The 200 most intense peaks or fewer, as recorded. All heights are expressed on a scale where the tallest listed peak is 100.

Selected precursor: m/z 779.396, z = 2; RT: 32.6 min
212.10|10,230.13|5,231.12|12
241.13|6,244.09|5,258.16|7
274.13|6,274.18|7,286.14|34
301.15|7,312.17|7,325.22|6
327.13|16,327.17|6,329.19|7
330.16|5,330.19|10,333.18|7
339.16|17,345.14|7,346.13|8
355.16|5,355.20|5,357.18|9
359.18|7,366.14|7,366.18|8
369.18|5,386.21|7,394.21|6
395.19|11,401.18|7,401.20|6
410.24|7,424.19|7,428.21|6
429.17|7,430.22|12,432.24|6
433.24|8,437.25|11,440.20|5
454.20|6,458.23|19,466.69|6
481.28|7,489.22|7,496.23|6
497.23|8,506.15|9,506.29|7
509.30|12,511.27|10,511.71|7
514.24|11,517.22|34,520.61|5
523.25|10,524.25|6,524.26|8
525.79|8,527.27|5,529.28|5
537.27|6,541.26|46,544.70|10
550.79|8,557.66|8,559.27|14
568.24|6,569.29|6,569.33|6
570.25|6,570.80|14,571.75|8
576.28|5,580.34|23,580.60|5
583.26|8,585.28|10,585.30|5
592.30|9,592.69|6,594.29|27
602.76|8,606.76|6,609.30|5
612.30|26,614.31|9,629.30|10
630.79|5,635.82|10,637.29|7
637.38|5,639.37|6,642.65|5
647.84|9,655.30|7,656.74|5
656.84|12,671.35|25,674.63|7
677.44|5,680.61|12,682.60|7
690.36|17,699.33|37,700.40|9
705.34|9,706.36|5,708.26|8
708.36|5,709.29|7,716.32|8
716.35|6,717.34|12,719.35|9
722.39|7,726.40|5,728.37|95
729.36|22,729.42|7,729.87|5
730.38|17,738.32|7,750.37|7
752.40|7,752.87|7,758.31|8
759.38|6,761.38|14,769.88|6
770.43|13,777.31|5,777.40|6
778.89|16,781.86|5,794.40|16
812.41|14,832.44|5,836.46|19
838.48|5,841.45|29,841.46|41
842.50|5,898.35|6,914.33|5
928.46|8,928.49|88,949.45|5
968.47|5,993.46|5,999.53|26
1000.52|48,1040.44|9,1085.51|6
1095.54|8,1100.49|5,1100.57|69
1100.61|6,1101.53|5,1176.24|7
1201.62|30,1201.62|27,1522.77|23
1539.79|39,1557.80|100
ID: LDGATTASLGYAYVR
Conf.: firm, 99%
PTMs: none | Molecular formula: C69H108N18O23 | Bonds covered: 10 of 14 | Protein's organism: Caulobacter vibrioides | Neutral mass: 1556.777 Da | Stretches of unproven order: L1-G3, Y11-A12, V14-R15
Annotation: 244.09 int DGA, 274.18 y2, 286.14 b3, 339.16 b4-H2O, 357.18 b4, 437.25 y3, 458.23 b5, 541.26 b6-H2O, 550.79 y10^2, 559.27 b6, 592.30 y11-H2O^2, 612.30 b7-H2O, 671.35 y5, 699.33 b8-H2O, 717.34 b8, 728.37 y6, 812.41 b9-H2O, 841.46 y7, 928.49 y8, 999.53 y9, 1100.57 y10, 1201.62 y11, 1557.80 p

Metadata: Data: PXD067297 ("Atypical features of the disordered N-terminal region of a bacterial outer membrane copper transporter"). Organism of origin: Caulobacter vibrioides NA1000. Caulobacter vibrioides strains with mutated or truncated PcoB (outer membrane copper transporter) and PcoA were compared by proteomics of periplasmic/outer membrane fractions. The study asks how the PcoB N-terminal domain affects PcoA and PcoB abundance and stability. Sample conditions: strain: NA1000; medium: PYE. Peptides were generated by digestion with trypsin. MS instrument: timsTOF Pro.